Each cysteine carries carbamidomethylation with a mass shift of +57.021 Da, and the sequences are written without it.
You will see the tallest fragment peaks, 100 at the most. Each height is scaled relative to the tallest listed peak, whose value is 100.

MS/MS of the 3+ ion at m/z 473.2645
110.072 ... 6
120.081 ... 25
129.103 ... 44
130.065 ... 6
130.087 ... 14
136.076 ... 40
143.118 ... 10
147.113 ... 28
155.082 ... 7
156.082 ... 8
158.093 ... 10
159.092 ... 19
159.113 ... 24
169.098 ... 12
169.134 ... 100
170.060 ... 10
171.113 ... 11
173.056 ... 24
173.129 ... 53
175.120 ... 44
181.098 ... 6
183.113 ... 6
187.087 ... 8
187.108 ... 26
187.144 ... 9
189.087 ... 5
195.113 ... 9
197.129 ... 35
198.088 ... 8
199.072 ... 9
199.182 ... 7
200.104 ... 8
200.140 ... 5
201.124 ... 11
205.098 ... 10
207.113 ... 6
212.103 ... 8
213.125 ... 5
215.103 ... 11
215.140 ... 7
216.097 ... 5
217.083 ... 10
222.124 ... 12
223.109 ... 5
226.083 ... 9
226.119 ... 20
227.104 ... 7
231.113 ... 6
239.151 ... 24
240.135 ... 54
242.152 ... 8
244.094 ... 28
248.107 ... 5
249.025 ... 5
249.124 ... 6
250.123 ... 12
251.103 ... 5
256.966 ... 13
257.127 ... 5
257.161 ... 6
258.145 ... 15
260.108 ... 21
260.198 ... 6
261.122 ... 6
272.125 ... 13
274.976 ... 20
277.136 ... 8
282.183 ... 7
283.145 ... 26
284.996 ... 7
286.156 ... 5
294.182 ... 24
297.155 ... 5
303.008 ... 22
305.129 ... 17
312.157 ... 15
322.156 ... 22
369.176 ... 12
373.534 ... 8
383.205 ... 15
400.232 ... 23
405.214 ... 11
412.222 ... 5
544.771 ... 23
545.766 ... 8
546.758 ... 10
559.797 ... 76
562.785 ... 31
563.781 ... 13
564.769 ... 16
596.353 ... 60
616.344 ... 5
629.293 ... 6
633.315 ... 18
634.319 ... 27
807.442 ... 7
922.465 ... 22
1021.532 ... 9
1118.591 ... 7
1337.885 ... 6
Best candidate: VSLPVDGAQKEFK
Match probability: 99%
Mods: none
Chemical formula: C64H104N16O20
Theoretical neutral mass: 1416.7613 Da
Precursor mass error: +7.3 ppm
Protein: Uncharacterized protein (MGAL_10B009236, A0A8B6CCQ9)
Protein positions: 46-58
Species: Mytilus galloprovincialis
Neutral mass: 1416.772 Da
Order not shown by the fragments: V1-S2, G7-E11
Assignments: imm F (120.081) | y1-18 (129.103) | y1-17 (130.087) | y1 (147.113) | a2 (159.113) | b2-18 (169.098) | b2 (187.108) | b3-18 (282.183) | y2 (294.182) | y10^3 (373.534) | y3-18 (405.214) | y10^2 (559.797) | y11^2 (616.344) | y7 (807.442) | y8 (922.465) | y9 (1021.532) | y10 (1118.591)

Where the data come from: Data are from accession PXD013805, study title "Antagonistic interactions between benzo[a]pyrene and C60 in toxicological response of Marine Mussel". Sample source (organism): Mytilus galloprovincialis. Recorded for this sample: material: digestive gland. Digestion was done with trypsin. Which instrument? LTQ Orbitrap Velos.